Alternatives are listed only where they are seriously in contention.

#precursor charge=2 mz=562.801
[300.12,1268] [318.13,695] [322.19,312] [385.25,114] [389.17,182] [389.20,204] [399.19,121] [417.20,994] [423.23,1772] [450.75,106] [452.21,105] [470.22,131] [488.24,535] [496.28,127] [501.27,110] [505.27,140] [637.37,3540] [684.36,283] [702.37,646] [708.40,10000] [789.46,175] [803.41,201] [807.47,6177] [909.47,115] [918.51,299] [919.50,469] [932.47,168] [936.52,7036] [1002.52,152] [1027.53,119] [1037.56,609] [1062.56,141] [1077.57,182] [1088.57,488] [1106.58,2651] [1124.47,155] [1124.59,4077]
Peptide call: STEVAK(hib)TFR [good]
Modifications: hydroxyisobutyrylation on K6 | Monoisotopic mass: 1123.5873 Da | Backbone bonds with an ion: 7 of 8 | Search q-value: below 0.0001 | Protein match: Plastin-2 (Lcp1, Q61233) | Location: 83-91 | Species: Mus musculus | Neutral mass: 1123.587 Da | Residues the ladder does not order: F8-R9
Marked peaks: 300.12 is b3-H2O+, 318.13 is b3+, 322.19 is y2+, 385.25 is int VAK(hib), 389.20 is a4+, 399.19 is b4-H2O+, 417.20 is b4+, 423.23 is y3+, 470.22 is b5-H2O+, 488.24 is b5+, 637.37 is y4+, 684.36 is b6-H2O+, 702.37 is b6+, 708.40 is y5+, 789.46 is y6-H2O+, 803.41 is b7+, 807.47 is y6+, 918.51 is y7-H2O+, 932.47 is b8-H2O+, 936.52 is y7+, 1037.56 is y8+, 1124.59 is prec+

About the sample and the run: Sample species: Mus musculus. Recorded for this sample: material: kidney. Proteins were digested with trypsin. For these measurements the instrument was timsTOF Pro. Processing: isotope clusters collapsed and converted to charge 1; other peaks left as measured.